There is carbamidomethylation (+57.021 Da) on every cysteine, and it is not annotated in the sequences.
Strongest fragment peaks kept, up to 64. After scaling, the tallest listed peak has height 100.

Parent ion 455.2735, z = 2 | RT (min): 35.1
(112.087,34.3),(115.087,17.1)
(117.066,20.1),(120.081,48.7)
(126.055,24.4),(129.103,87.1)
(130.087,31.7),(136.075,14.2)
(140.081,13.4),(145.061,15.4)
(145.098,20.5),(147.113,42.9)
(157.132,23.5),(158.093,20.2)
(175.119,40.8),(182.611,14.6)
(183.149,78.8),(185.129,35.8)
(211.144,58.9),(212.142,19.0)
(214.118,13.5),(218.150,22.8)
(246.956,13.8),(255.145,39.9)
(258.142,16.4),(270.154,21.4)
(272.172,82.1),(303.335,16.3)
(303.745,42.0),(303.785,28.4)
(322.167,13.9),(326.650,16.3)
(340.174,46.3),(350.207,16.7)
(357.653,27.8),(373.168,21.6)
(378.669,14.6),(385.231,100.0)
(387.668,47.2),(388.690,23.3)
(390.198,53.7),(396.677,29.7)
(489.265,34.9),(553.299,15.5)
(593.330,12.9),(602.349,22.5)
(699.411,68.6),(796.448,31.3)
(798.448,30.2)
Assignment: LPPLVNEK (prob. 99%)
Modifications: none
Chemical formula: C42H72N10O12
Theoretical neutral mass: 908.5331 Da
Precursor error: -0.7 ppm
Share of listed intensity explained: 37%
Backbone bonds with an ion: 6 of 7
Protein: Neither inactivation nor afterpotential protein C (ninaC, P10676)
Order taken from the database: N6-E7
Marked peaks:
129.10	y1-H2O
130.09	y1-NH3
147.11	y1
183.15	a2
211.14	b2
258.14	y2-H2O
350.21	y6^2+
373.17	y3-NH3
390.20	y3
489.27	y4
553.30	internal PLVNE
602.35	y5
699.41	y6
796.45	y7

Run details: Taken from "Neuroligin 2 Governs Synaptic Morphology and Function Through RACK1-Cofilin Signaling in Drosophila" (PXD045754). Organism: Drosophila melanogaster. The sample: extract: affinity pull-down. The proteins were cleaved with trypsin. Fragmentation by HCD; spectra measured on Q Exactive.